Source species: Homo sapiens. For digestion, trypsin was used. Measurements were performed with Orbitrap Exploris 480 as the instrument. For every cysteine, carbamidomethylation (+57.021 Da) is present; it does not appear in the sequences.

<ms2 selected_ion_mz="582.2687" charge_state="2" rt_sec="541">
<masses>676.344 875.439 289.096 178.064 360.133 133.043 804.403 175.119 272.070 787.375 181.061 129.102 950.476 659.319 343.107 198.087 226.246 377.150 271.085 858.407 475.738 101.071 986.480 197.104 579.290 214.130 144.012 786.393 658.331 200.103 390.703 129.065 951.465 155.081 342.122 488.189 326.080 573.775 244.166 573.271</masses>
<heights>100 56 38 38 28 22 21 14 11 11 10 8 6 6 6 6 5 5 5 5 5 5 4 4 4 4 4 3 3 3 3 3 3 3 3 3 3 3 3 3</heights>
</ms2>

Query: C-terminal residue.
Arginine (R).

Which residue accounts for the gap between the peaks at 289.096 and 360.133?
The two peaks differ by 71.037; this matches alanine (A), residue mass 71.037.

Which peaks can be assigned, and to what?
y(1) +R (175.119), y(5) (579.290), y(6) +P (676.344), y(7) +Q (804.403), y(8) +A (875.439), b(2) +CQ (289.096), b(3) +A (360.133), b(4) +Q (488.189), y(6)-H2O (658.331), y(6)-NH3 (659.319), y(7)-H2O (786.393), y(7)-NH3 (787.375), y(8)-NH3 (858.407), y(9)-NH3 (986.480), b(2)-H2O (271.085), b(2)-NH3 (272.070), b(3)-H2O (342.122), b(3)-NH3 (343.107), a(1) (133.043), internal QA (200.103), imm Q (101.071)

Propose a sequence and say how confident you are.
CQAQPTTMAR (confidence 0.99)

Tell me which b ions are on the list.
b2, b3 and b4.

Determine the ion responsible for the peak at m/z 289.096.
The ion observed at m/z 289.096 is b(2). It represents the first 2 residues (CQ), charge 1+.

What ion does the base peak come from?
The peak at m/z 676.344 belongs to y(6), i.e. the last 6 residues (PTTMAR), charge 1+.